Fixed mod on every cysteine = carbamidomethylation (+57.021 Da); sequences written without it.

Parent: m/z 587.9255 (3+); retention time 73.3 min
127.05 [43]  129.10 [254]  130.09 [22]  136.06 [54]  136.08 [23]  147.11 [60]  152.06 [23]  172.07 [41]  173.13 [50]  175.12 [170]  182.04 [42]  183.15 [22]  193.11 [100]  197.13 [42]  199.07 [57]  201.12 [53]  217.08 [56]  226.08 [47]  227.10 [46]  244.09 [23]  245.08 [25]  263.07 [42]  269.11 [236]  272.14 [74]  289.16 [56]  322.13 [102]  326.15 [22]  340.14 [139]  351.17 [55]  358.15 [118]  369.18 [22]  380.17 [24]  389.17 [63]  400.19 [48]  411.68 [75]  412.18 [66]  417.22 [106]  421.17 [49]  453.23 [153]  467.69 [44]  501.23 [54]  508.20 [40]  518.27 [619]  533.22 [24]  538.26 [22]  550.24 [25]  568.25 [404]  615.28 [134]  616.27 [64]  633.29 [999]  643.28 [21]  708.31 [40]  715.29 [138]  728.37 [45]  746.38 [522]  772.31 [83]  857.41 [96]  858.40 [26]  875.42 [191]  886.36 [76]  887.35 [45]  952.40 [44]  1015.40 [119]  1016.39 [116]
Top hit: HMALDM[Oxidation]GNEIDTQNR selected as M+1
Estimated probability: 85%
Other candidates: nothing close
Molecular formula: C69H113N23O27S2; Backbone bonds with an ion: 13 of 14
What each peak is:
127.05 [43](?)  129.10 [254](?)  130.09 [22](?)  136.06 [54](?)  136.08 [23](?)  147.11 [60](?)  152.06 [23](?)  172.07 [41](int(GN))  173.13 [50](?)  175.12 [170](y_1)  182.04 [42](?)  183.15 [22](?)  193.11 [100](?)  197.13 [42](?)  199.07 [57](int(DT-H2O))  201.12 [53](?)  217.08 [56](int(DT))  226.08 [47](int(NE-H2O))  227.10 [46](?)  244.09 [23](int(NE))  245.08 [25](?)  263.07 [42](int(DM[Oxidation]))  269.11 [236](b_2)  272.14 [74](y_2-NH3)  289.16 [56](y_2)  322.13 [102](b_3-H2O)  326.15 [22](?)  340.14 [139](b_3)  351.17 [55](?)  358.15 [118](b_6++)  369.18 [22](?)  380.17 [24](?)  389.17 [63](?)  400.19 [48](y_3-NH3)  411.68 [75](?)  412.18 [66](?)  417.22 [106](y_3)  421.17 [49](?)  453.23 [153](b_4)  467.69 [44](?)  501.23 [54](y_4-NH3)  508.20 [40](b_9++)  518.27 [619](y_4)  533.22 [24](?)  538.26 [22](?)  550.24 [25](b_5-H2O)  568.25 [404](b_5)  615.28 [134](y_5-H2O)  616.27 [64](y_5-NH3)  633.29 [999](y_5)  643.28 [21](?)  708.31 [40](b_7-CH4SO)  715.29 [138](b_6)  728.37 [45](y_6-H2O)  746.38 [522](y_6)  772.31 [83](b_7)  857.41 [96](y_7-H2O)  858.40 [26](y_7-NH3)  875.42 [191](y_7)  886.36 [76](b_8)  887.35 [45](?)  952.40 [44](?)  1015.40 [119](b_9)  1016.39 [116](?)

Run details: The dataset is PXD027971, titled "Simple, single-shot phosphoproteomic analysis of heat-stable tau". Species listed for the study: Macaca mulatta and Rattus norvegicus. Sample details: material: dorsolateral prefrontal cortex; time: 19.5 years of age; age group: aged, low tau phosphorylation; extract: heat-stable fraction, TiO2 phosphopeptide enrichment. Digestion was done with trypsin. These spectra were measured on Q Exactive.